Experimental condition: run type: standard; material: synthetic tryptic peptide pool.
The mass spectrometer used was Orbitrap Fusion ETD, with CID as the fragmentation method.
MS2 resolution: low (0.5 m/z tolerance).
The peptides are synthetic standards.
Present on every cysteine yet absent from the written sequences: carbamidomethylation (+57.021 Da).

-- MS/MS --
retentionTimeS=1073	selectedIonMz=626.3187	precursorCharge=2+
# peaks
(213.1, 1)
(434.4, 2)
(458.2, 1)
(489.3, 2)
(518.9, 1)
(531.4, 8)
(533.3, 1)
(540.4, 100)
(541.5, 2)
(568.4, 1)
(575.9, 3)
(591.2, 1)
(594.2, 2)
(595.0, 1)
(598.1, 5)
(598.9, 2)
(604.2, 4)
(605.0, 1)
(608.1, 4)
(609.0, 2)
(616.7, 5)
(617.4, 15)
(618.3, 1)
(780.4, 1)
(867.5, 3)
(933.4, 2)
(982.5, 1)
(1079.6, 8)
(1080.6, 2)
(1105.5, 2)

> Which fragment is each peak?
434.4 y7++; 489.3 y4; 531.4 y9-H2O++; 540.4 y9++; 575.9 y10++; 617.4 y5; 867.5 y7; 1079.6 y9; 1080.6 y9 M+1; 1105.5 b10

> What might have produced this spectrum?
1. TAPDSYKVQDK [99%]

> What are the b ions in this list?
b10.

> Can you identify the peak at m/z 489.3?
You are looking at y4 at m/z 489.3, which corresponds to the last 4 residues (VQDK), charge 1+.